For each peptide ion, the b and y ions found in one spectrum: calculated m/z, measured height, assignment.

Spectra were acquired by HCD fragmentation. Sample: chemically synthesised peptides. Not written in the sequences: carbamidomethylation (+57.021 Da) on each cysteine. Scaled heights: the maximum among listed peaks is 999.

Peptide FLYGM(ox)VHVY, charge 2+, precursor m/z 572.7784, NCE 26
(182.08,50) (y1)
(261.16,380) (b2)
(418.21,50) (y3)
(424.22,20) (b3)
(442.70,140) (y7++)
(482.24,20) (b8++)
(499.24,40) (y8++)
(517.28,30) (y4)
(664.31,30) (y5)
(721.33,290) (y6)
(864.41,20) (b7)
(884.40,999) (y7)
(963.48,10) (b8)
(997.48,90) (y8)

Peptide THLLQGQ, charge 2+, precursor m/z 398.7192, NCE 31
(147.08,270) (y1)
(204.10,210) (y2)
(239.11,799) (b2)
(352.20,999) (b3)
(465.28,260) (b4)
(593.34,40) (b5)
(650.36,70) (b6)

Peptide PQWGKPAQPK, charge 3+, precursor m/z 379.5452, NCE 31
(147.11,280) (y1)
(226.12,699) (b2)
(244.17,929) (y2)
(270.66,599) (y5++)
(347.69,20) (b6++)
(372.22,80) (y3)
(383.21,40) (b7++)
(412.20,130) (b3)
(443.26,300) (y4)
(456.26,50) (y8++)
(469.22,260) (b4)
(540.31,999) (y5)
(597.31,50) (b5)
(725.43,180) (y7)